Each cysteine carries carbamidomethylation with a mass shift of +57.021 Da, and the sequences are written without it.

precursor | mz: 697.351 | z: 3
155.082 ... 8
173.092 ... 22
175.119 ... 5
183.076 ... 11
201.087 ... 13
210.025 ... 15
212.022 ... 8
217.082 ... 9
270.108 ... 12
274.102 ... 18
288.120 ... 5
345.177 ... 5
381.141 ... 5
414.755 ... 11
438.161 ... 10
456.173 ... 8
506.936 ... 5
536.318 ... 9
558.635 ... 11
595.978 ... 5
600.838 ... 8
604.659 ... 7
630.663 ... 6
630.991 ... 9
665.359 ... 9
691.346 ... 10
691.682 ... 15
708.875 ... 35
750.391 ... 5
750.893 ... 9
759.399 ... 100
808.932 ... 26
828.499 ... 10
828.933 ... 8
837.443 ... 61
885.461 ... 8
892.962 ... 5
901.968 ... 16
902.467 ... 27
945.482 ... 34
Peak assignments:
ion	m/z
y1 +R	175.119
y7	828.499
y7^2	414.755
y9^2 +KD	536.318
y10^2 +E	600.838
y11^2 +E	665.359
y12^2 +S	708.875
y13^2 +T	759.399
y14^2 +V	808.932
y15^2 +G	837.443
y16^2 +E	901.968
y17^2 +S	945.482
b2 +EA	201.087
b3 +S	288.120
y13-H2O^2	750.391
y15-NH3^2	828.933
y16-H2O^2	892.962
b2-H2O	183.076
b3-H2O	270.108
b5-H2O	456.173
a2	173.092
p-H2O^3	691.346
int. SE	217.082
int. SEG	274.102
int. GVTS	345.177
p-H2O^3 M+1	691.682
y13-H2O^2 M+1	750.893
y16^2 M+1	902.467
Assignment: EASEGVTSEEKDAALLRER (99%)
Mods: none | Elemental formula: C85H144N26O35 | Calculated mass: 2089.0287 Da | Explained intensity: 84% | Cleavages seen: 11 of 18

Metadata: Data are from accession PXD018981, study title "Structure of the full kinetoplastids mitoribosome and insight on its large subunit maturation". Organisms in this study: Leishmania tarentolae and Trypanosoma cruzi cruzi. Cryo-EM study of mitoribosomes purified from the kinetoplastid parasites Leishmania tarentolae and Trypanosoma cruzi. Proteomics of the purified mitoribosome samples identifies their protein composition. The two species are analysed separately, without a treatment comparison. The digest was prepared with trypsin. The mass spectrometer was Q Exactive.